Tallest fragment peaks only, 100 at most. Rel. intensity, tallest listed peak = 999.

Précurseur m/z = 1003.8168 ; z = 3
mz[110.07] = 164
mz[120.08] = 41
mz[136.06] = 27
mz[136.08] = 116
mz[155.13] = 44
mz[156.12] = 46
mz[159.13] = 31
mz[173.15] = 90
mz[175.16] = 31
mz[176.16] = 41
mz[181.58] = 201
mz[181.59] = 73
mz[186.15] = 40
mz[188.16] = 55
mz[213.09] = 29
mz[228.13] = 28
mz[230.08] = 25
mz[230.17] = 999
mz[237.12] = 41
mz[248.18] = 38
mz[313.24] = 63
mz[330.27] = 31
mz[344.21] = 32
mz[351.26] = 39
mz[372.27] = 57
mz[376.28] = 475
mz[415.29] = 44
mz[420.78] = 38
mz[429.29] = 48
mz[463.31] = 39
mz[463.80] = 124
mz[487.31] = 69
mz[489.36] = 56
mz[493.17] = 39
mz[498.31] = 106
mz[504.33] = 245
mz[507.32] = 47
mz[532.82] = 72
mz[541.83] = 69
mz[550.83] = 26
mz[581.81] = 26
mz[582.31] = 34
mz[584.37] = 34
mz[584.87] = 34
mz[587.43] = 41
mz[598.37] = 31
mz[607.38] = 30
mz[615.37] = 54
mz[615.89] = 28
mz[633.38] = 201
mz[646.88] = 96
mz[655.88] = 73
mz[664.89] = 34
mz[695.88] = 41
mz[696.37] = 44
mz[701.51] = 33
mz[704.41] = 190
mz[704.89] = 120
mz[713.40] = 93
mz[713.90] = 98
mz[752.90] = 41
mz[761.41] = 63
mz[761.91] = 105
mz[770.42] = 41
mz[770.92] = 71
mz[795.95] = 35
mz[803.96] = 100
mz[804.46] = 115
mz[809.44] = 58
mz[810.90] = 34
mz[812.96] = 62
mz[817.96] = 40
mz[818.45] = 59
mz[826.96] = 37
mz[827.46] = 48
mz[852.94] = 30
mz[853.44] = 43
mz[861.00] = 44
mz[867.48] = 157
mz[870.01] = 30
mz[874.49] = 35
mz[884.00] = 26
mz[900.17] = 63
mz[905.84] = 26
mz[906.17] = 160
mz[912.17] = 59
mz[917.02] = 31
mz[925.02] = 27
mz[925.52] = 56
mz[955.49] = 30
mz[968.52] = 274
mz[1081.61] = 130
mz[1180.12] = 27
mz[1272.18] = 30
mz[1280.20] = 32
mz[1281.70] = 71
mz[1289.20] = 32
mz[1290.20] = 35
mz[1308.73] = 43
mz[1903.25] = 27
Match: [+229.1629]-K[+229.1629]RNS[+79.9663]S[+79.9663]S[+79.9663]LDDNLITYAEQK[+229.1629] (prob. 75%)
Explained peaks: immonium Y 136.08; cleaved tag 230.17; b2^2 372.27; y1 376.28; b3-17^2 420.78; b3^2 429.29; b4-98^2 463.80; y2-17 487.31; y2 504.33; b1 587.43; y3-18 615.37; y3 633.38; y4 704.41; y5 867.48; y6 968.52; y7 1081.61; y9 1308.73

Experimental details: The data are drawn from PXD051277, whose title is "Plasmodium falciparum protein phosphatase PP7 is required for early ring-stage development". Sample: Plasmodium falciparum 3D7. Protein cleavage by trypsin. MS instrument: Orbitrap Eclipse | fragmentation: HCD.